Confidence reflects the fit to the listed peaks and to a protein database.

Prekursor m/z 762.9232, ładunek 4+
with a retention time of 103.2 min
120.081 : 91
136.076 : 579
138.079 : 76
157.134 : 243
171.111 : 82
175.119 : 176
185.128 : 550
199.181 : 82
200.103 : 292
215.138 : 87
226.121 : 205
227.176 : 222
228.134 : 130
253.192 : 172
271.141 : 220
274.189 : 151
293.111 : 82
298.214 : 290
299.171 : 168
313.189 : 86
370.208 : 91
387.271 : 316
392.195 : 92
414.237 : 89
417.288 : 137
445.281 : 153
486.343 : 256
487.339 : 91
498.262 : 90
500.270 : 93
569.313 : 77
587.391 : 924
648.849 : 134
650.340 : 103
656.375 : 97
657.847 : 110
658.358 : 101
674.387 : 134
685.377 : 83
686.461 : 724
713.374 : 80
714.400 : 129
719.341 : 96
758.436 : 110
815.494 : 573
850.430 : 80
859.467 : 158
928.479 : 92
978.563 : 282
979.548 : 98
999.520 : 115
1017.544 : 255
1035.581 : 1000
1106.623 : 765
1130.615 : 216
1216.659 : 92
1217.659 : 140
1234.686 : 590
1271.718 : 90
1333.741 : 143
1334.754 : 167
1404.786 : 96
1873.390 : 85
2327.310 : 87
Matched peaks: y1 +R at 175.12 | y2 +V at 274.19 | y3 +L at 387.27 | y4 +V at 486.34 | y5 +T at 587.39 | y6 +V at 686.46 | y7 +E at 815.49 | y8 +Y at 978.56 | y9 +G at 1035.58 | y10 +A at 1106.62 | y11 +Q at 1234.69 | y12 +V at 1333.74 | y13 +A at 1404.79 | b2 +IA at 185.13 | b3 +I at 298.21 | b4 +F at 445.28 | b7 +GAT at 674.39 | b9 +GQ at 859.47 | b11 +TG at 1017.54 | b12 +L at 1130.62 | y11-H2O at 1216.66 | y11-NH3 at 1217.66 | b7-H2O at 656.38 | b11-H2O at 999.52 | a2 at 157.13 | a4 at 417.29 | internal GL at 171.11 | internal AQ at 200.10 | internal LT at 215.14 | internal VQ at 228.13 | internal AQA at 271.14 | internal YE at 293.11 | internal QAV at 299.17 | internal LAQ at 313.19 | internal AQAV at 370.21 | internal TLAQ at 414.24 | F immonium at 120.08 | Y immonium at 136.08 | y12 M+1 at 1334.75
Potential peptides:
  IAIFGATGQTGLTTLAQAVQAGYEVTVLVR (firm)
Formula: C137H226N36O42
Theoretical neutral mass: 3047.6655 Da
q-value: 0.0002
Protein match: Flavin reductase (NADPH) (BLVRB, P30043)
Observed mass: 3047.664 Da
Residues whose order the peaks leave open: I1-A2, G5-T7, G8-Q9, T10-G11, T13-Q17

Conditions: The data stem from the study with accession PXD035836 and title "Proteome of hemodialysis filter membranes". Taxonomy: Homo sapiens. The sample: material: hemodialysis membrane eluate; clinical group: end stage renal disease; treatment: hemodialysis; extract: chaotropic buffer elution; time: day 9; method: Orbitrap Exploris 480 with FAIMS. Digestion: trypsin. The data were collected using HCD fragmentation.